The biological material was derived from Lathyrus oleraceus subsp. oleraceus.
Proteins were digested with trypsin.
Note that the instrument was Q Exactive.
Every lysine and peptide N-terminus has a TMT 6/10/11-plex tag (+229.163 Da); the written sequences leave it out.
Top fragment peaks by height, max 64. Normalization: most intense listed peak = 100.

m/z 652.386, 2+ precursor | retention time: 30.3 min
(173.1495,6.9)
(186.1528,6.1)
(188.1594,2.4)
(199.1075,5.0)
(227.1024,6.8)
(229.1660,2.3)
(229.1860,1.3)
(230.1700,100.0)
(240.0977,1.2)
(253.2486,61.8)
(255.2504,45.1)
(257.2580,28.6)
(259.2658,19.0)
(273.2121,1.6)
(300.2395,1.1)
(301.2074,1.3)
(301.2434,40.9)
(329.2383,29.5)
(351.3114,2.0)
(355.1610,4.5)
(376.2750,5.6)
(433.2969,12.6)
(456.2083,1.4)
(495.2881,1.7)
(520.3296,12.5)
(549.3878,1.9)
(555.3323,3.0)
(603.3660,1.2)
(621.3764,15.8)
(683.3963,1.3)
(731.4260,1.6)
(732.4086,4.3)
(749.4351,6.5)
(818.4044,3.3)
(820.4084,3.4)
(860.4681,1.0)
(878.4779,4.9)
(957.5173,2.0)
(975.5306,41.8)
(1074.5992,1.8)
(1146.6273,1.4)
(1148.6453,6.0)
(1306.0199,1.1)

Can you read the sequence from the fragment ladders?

In neutral form, the 2+ precursor at m/z 652.386 has a mass of 1302.757 Da.

The y-ion series, read from the C-terminus, with a start of 19.018 (water plus a proton):
y1 376.2750: +357.2572 = K(+229.16)
y2 433.2969: +57.0219 = G
y3 520.3296: +87.0327 = S
y4 621.3764: +101.0468 = T
y5 749.4351: +128.0587 = Q
y6 878.4779: +129.0428 = E
y7 975.5306: +97.0527 = P
Step from the last y ion to MH+: 328.23 = V with the terminal +229.16

b series, reading in from the N-terminus, initial value a proton (1.007):
b1 329.2383: +328.2310 = V with the terminal +229.16
b3 555.3323: +226.0940 = tentatively E + P, order unknown
b4 683.3963: +128.0640 = Q

The matched peptide is VPEQTSGK, calculated mass 1302.755 Da.

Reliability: very high
Fragment annotation: tag ion 230.1700, a1 301.2434, b1 329.2383, int PEQ 355.1610, y1 376.2750, y2 433.2969, int PEQT 456.2083, y3 520.3296, b3 555.3323, y4-H2O 603.3660, y4 621.3764, b4 683.3963, y5-H2O 731.4260, y5-NH3 732.4086, y5 749.4351, y6-H2O 860.4681, y6 878.4779, y7-H2O 957.5173, y7 975.5306